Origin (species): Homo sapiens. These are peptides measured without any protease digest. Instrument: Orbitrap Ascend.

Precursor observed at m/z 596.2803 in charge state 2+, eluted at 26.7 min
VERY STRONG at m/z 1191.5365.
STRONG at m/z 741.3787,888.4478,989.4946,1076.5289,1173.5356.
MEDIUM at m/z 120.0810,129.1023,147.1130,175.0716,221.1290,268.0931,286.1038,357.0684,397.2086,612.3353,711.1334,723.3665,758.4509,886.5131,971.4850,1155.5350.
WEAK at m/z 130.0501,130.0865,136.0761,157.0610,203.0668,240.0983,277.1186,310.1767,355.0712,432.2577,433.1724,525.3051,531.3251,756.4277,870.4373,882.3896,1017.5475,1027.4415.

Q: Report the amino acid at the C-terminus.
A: K, lysine.

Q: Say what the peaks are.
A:
147.1130,y1
310.1767,y2
397.2086,y3
525.3051,y4
612.3353,y5
741.3787,y6
888.4478,y7
989.4946,y8
1076.5289,y9
203.0668,b2
882.3896,b8
129.1023,y1-H2O
130.0865,y1-NH3
723.3665,y6-H2O
870.4373,y7-H2O
971.4850,y8-H2O
286.1038,b3-H2O
433.1724,b4-H2O
1027.4415,b9-H2O
175.0716,a2
277.1186,internal-FE
120.0810,immonium F
136.0761,immonium Y

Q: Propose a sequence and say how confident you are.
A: DSTFESKSYK
Probability correct: 99%
Other possibilities: none

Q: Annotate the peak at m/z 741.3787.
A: The peak at m/z 741.3787 belongs to y6, i.e. the last 6 residues (ESKSYK), charge 1+.

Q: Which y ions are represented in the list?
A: y1, y2, y3, y4, y5, y6, y7, y8 and y9.

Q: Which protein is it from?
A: Fibrinogen alpha chain (FGA, P02671), residues 593 to 602.